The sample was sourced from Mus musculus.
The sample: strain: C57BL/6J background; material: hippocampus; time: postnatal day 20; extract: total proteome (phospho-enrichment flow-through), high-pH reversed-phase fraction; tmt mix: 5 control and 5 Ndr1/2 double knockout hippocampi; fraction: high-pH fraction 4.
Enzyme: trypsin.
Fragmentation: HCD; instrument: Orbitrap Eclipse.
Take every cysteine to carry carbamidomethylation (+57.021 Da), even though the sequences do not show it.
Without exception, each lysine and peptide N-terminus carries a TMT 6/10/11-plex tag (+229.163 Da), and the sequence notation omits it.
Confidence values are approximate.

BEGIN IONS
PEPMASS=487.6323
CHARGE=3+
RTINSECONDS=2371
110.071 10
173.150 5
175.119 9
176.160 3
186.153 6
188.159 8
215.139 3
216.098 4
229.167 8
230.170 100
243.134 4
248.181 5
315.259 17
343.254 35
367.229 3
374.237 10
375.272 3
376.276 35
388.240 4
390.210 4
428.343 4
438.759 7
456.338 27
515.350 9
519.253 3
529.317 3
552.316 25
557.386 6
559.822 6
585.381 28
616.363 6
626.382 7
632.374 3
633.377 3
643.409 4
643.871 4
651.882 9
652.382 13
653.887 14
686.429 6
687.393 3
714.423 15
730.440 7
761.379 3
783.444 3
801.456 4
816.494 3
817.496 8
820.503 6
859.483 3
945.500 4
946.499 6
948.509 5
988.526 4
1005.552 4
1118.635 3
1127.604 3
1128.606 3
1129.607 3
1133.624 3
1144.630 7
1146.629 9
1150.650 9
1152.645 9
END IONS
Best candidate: LIEESQRK (99%)
Mods: only the fixed ones
Explained intensity: 57%
Bonds covered: 6 of 7
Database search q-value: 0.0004
Protein match: Pinin (Pnn, O35691)
Residues: 254-261
Taxon: Mus musculus
Measured neutral mass: 1459.875 Da
Peak annotations: 230.170 -> whole tag | 376.276 -> y1 | 343.254 -> b1 | 585.381 -> b3 | 456.338 -> b2 | 315.259 -> a1 | 714.423 -> b4 | 374.237 -> y4++ | 515.350 -> y2-NH3 | 730.440 -> y4-NH3 | 438.759 -> y5++ | 559.822 -> y7++ | 686.429 -> a4 | 557.386 -> a3 | 988.526 -> y6-NH3 | 428.343 -> a2 | 801.456 -> b5 | 643.409 -> y3-NH3 | 1005.552 -> y6 | 1118.635 -> y7 | 859.483 -> y5-NH3 | 783.444 -> b5-H2O